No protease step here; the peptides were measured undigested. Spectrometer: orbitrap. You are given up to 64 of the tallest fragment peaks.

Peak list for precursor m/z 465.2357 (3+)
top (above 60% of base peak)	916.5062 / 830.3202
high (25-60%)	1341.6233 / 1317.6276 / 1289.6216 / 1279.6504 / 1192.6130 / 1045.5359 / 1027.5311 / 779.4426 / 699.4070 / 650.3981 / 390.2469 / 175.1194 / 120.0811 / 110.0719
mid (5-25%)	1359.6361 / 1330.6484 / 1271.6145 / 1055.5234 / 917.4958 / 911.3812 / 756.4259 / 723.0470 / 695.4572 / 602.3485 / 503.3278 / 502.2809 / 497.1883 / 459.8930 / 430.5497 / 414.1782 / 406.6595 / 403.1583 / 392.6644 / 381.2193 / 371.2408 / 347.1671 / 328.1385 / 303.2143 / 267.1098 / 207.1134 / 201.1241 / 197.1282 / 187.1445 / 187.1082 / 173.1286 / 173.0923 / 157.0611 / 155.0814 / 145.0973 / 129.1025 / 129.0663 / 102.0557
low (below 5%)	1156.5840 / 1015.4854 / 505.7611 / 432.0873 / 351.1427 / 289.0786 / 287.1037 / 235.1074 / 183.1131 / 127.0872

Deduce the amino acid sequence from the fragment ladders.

The uncharged mass of the precursor at m/z 465.2357 (3+) is 1392.685 Da.

y ladder, starting at 19.018 for water plus a proton, read from the C-terminus:
y1 175.1194: +156.1016 = R
y2 303.2143: +128.0949 = K
y3 390.2469: +87.0326 = S
y4 503.3278: +113.0809 = L/I
y5 650.3981: +147.0703 = F
y6 779.4426: +129.0445 = E
y7 916.5062: +137.0636 = H
y8 1045.5359: +129.0297 = E
y9 1192.6130: +147.0771 = F
y10 1279.6504: +87.0374 = S
Last y ion to whole peptide (MH+): 114.04 = N

Matched to NSFEHEFLSKR, 1392.679 Da calc. The steps do not tell L from I, so the letters chosen there are not shown by the ladders.

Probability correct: 99%
Fragment annotation: 102.06: E immonium, 110.07: H immonium, 120.08: F immonium, 173.13: internal-LS-CO, 175.12: y1, 183.11: internal-LS-H2O, 201.12: internal-LS, 207.11: internal-SF-CO, 235.11: internal-SF, 267.11: internal-EH, 303.21: y2, 381.22: y6-H2O²⁺, 390.25: y3, 414.18: internal-FEH, 503.33: y4, 650.40: y5, 779.44: y6, 916.51: y7, 1027.53: y8-H2O, 1045.54: y8, 1192.61: y9, 1279.65: y10